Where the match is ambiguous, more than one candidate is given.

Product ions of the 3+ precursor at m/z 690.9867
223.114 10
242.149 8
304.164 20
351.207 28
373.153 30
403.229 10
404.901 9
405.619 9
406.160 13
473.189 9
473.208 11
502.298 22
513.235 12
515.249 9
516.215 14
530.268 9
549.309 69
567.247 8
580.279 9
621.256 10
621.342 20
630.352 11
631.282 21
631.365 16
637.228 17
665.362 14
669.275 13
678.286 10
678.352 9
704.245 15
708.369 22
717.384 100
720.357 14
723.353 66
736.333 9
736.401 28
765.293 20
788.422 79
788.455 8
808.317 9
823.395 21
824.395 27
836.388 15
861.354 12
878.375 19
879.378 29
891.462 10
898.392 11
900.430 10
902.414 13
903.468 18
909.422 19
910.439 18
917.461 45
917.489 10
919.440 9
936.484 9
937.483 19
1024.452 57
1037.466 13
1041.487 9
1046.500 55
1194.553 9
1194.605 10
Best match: AEDC(pam)FQLFEEASQVVER (99%)
Elemental formula: C89H135N23O32S; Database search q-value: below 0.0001; Protein: Nesprin-1 (SYNE1, Q8NF91); Location: 1846-1862; Species: Homo sapiens; Observed mass: 2069.938 Da; Residues the ladder does not order: A1-F5, E16-R17
Matched peaks: 717.38 y6, 788.42 y7, 1046.50 y9, 917.46 y8, 502.30 y4, 304.16 y2, 765.29 b6, 878.38 b7, 637.23 b5, 406.16 internal-FEE, 861.35 b7-NH3, 630.35 y5, 900.43 y8-NH3, 403.23 y3, 515.25 y9-NH3++

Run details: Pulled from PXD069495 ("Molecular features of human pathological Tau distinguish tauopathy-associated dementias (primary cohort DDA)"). The sample material stems from Homo sapiens. Sample conditions: material: cerebral cortex; clinical group: chronic traumatic encephalopathy; extract: sarkosyl-insoluble fraction. Proteins were digested with trypsin. The instrument used was timsTOF Pro.